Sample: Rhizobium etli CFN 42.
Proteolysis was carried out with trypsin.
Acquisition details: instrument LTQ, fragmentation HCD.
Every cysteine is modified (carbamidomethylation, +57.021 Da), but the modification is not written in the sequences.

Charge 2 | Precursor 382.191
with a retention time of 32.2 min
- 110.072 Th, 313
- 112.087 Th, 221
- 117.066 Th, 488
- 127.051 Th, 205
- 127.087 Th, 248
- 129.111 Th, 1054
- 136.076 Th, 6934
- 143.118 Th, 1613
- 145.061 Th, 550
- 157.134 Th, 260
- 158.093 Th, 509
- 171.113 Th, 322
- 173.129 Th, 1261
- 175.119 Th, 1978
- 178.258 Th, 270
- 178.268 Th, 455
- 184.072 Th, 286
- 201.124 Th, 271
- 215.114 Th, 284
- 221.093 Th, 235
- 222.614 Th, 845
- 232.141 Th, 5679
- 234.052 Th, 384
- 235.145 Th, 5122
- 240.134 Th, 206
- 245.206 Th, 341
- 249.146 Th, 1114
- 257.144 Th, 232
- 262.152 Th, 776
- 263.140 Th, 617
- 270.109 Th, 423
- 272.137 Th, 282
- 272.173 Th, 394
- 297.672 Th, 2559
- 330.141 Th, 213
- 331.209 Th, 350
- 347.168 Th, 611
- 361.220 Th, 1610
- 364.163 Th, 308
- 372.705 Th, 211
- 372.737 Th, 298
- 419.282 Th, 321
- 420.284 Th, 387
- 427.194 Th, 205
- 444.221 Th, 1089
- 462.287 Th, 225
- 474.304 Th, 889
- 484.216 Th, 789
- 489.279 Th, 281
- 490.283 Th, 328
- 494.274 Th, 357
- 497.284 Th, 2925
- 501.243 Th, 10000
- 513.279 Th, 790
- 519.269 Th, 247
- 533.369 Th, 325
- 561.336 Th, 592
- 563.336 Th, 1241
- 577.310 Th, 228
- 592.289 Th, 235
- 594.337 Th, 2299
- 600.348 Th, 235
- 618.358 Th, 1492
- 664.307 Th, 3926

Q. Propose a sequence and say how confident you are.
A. VYGPDGR, high

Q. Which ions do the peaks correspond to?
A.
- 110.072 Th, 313 ?
- 112.087 Th, 221 immonium R-NH3
- 117.066 Th, 488 ?
- 127.051 Th, 205 ?
- 127.087 Th, 248 ?
- 129.111 Th, 1054 ?
- 136.076 Th, 6934 immonium Y
- 143.118 Th, 1613 ?
- 145.061 Th, 550 ?
- 157.134 Th, 260 ?
- 158.093 Th, 509 y1-NH3
- 171.113 Th, 322 ?
- 173.129 Th, 1261 ?
- 175.119 Th, 1978 y1
- 178.258 Th, 270 ?
- 178.268 Th, 455 ?
- 184.072 Th, 286 ?
- 201.124 Th, 271 ?
- 215.114 Th, 284 y2-NH3
- 221.093 Th, 235 int. YG
- 222.614 Th, 845 y4^2
- 232.141 Th, 5679 y2
- 234.052 Th, 384 ?
- 235.145 Th, 5122 a2
- 240.134 Th, 206 ?
- 245.206 Th, 341 ?
- 249.146 Th, 1114 ?
- 257.144 Th, 232 ?
- 262.152 Th, 776 ?
- 263.140 Th, 617 b2
- 270.109 Th, 423 int. GPD
- 272.137 Th, 282 ?
- 272.173 Th, 394 ?
- 297.672 Th, 2559 ?
- 330.141 Th, 213 y3-NH3
- 331.209 Th, 350 ?
- 347.168 Th, 611 y3
- 361.220 Th, 1610 ?
- 364.163 Th, 308 ?
- 372.705 Th, 211 ?
- 372.737 Th, 298 ?
- 419.282 Th, 321 ?
- 420.284 Th, 387 ?
- 427.194 Th, 205 y4-NH3
- 444.221 Th, 1089 y4
- 462.287 Th, 225 ?
- 474.304 Th, 889 ?
- 484.216 Th, 789 y5-NH3
- 489.279 Th, 281 ?
- 490.283 Th, 328 ?
- 494.274 Th, 357 ?
- 497.284 Th, 2925 ?
- 501.243 Th, 10000 y5
- 513.279 Th, 790 ?
- 519.269 Th, 247 ?
- 533.369 Th, 325 ?
- 561.336 Th, 592 ?
- 563.336 Th, 1241 ?
- 577.310 Th, 228 ?
- 592.289 Th, 235 ?
- 594.337 Th, 2299 ?
- 600.348 Th, 235 ?
- 618.358 Th, 1492 ?
- 664.307 Th, 3926 y6

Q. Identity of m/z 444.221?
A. The peak at m/z 444.221 is y4: the last 4 residues (PDGR), charge 1+.

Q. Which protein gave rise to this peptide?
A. Hypothetical conserved protein (RHE_CH00479, Q2KCY6), residues 32 to 38.

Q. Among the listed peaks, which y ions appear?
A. y1, y2, y3, y4, y5 and y6.

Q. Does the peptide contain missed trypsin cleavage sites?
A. No site was missed.